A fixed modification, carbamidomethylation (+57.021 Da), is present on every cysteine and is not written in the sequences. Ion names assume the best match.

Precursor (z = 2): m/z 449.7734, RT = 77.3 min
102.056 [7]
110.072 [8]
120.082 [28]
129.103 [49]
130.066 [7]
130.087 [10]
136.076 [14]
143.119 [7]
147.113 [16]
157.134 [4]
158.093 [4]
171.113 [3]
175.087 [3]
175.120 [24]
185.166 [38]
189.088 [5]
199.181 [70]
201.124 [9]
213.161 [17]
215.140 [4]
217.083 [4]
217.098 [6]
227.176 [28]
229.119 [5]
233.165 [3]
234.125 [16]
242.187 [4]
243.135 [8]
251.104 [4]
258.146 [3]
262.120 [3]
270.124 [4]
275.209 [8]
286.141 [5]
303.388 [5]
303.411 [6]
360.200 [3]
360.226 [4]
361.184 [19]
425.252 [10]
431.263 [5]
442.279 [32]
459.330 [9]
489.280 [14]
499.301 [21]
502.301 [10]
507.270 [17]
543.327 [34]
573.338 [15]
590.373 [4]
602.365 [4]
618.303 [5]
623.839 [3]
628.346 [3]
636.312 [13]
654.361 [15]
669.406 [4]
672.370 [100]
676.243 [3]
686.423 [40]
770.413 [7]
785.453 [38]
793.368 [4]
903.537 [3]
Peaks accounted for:
- 175.120: y1 +R
- 442.279: y4 +PGL
- 543.327: y5 +T
- 672.370: y6 +E
- 785.453: y7 +L
- 227.176: b2 +IL
- 158.093: y1-NH3
- 425.252: y4-NH3
- 654.361: y6-H2O
- 199.181: a2
- 143.119: int GL-CO
- 171.113: int GL
- 215.140: int LE-CO
- 243.135: int LE
- 102.056: imm. E
Proposed sequence: ILETPGLR (0.99)
Mods: none; Chemical formula: C40H71N11O12; Calculated monoisotopic mass: 897.5284 Da; Precursor mass error: +4.3 ppm; Share of listed intensity explained: 44%; Bonds covered: 5 of 7; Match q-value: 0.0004; Source protein: Leucine-rich PPR motif-containing protein, mitochondrial (bsf, Q9VJ86); Protein's organism: Drosophila melanogaster

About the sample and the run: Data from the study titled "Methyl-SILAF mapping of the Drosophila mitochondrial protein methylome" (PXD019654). The sample is from Drosophila melanogaster. Larvae grown on holidic food with light or isotope-labelled serine; total larval proteins reduced, alkylated, trypsin-digested, desalted on C18; LC-MS/MS on Q Exactive HF. Proteins were digested with trypsin. Precursor fragmentation: HCD.